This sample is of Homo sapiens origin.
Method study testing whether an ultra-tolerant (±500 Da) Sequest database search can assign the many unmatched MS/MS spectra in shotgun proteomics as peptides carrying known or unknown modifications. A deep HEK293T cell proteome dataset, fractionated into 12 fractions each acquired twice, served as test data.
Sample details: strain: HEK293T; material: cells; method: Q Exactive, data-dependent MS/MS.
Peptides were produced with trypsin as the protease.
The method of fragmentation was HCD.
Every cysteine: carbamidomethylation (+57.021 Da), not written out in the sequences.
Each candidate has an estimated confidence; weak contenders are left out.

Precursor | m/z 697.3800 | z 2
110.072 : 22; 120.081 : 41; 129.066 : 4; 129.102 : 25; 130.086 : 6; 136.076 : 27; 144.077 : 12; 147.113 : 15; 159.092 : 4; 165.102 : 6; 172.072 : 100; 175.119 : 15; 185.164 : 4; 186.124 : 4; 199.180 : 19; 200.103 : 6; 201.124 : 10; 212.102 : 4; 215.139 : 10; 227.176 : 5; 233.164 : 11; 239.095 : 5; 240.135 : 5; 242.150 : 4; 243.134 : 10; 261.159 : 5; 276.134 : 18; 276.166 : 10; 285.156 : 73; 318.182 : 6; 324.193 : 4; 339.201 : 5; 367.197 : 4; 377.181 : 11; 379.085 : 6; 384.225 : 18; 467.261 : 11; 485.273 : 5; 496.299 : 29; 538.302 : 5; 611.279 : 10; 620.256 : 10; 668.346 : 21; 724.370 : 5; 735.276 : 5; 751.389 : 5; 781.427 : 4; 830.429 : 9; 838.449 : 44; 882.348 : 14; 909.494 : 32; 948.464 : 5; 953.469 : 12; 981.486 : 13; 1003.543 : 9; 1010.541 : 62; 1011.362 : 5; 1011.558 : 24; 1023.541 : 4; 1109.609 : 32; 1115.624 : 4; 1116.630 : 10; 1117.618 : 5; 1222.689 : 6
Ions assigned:
172.072 b1
285.156 b2
1010.541 y10
838.449 y8
909.494 y9
1109.609 y11
496.299 y4
110.072 immonium H
668.346 y6
384.225 b3
175.119 y1
144.077 a1
467.261 b4-H2O
201.124 VT internal
1222.689 y12
538.302 b5-H2O
485.273 b4
367.197 b3-NH3
242.150 AGL internal
781.427 y7
129.066 AG internal
Proposed sequence: (carb)-QIVTAGLGDHLAR (confident, 99%)
PTMs: carbamylation on the N-terminus
Elemental formula: C59H100N20O19
Calculated mass: 1392.7474 Da
Precursor mass error: -1.4 ppm
Matched intensity: 55%
Bond coverage: 9 of 12
Protein match: Probable ATP-dependent RNA helicase DHX37 (DHX37, Q8IY37)
Measured neutral mass: 1392.745 Da
Order taken from the database: G8-D9, H10-A12